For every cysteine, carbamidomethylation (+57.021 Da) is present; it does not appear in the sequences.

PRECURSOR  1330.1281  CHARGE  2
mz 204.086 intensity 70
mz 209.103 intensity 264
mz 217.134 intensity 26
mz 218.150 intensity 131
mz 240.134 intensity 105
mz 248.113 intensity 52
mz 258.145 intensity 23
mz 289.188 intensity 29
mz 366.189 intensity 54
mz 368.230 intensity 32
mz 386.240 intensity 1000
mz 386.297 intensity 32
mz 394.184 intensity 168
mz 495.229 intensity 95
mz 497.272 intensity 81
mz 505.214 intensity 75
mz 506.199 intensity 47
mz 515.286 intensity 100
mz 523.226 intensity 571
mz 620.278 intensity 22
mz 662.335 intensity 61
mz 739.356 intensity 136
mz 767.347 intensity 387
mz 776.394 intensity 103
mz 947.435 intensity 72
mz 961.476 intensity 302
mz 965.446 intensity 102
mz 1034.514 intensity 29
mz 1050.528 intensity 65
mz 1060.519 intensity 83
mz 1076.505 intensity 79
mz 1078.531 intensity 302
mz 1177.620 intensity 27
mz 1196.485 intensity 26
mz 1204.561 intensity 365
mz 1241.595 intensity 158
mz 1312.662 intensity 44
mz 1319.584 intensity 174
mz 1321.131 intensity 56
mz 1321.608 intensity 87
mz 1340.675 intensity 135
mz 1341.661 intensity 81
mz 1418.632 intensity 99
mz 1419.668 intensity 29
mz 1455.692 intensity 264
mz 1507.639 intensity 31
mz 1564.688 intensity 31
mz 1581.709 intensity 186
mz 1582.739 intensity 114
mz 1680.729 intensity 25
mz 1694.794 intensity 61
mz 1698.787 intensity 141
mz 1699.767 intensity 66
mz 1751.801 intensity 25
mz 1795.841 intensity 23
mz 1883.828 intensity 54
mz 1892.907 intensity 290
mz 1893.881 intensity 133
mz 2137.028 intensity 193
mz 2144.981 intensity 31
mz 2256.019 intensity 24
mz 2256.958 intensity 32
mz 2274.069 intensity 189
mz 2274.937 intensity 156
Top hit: HAGQEPFPTIYVDGADGQNFEPAAK
Match probability: 99%
Matched intensity: 83%; Backbone bonds with an ion: 18 of 24; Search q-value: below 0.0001; Protein match: Asparagine--tRNA ligase, cytoplasmic (DPMN_115453, A0A9D4QSH3); Taxon: Dreissena polymorpha; Observed mass: 2658.242 Da; Order taken from the database: H1-A2, G3-Q4, G14-A15, G17-Q18, N19-F20, A24-K25
Ion assignments: b2 = 209.103, y2 = 218.150, internal PAA = 240.134, b3-H2O = 248.113, y3 = 289.188, a4 = 366.189, y4-H2O = 368.230, y4 = 386.240, b4 = 394.184, a5 = 495.229, y5-H2O = 497.272, b5-H2O = 505.214, b5-NH3 = 506.199, y5 = 515.286, b5 = 523.226, b6 = 620.278, a7 = 739.356, b7 = 767.347, y7 = 776.394, b9-H2O = 947.435, y9 = 961.476, b9 = 965.446, b10-H2O = 1060.519, y10 = 1076.505, b10 = 1078.531, y12 = 1204.561, b11 = 1241.595, a12 = 1312.662, y13 = 1319.584, p-H2O++ = 1321.131, p-NH3++ = 1321.608, b12 = 1340.675, b13 = 1455.692, y15-NH3 = 1564.688, y15 = 1581.709, y16 = 1694.794, b16 = 1698.787, y17 = 1795.841, y18 = 1892.907, y20 = 2137.028, b20 = 2144.981, b21-H2O = 2256.019, b21-NH3 = 2256.958

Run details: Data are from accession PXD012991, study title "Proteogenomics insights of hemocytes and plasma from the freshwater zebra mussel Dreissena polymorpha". The sample was taken from Dreissena polymorpha. Protease for the digest: trypsin. Instrument used: Q Exactive.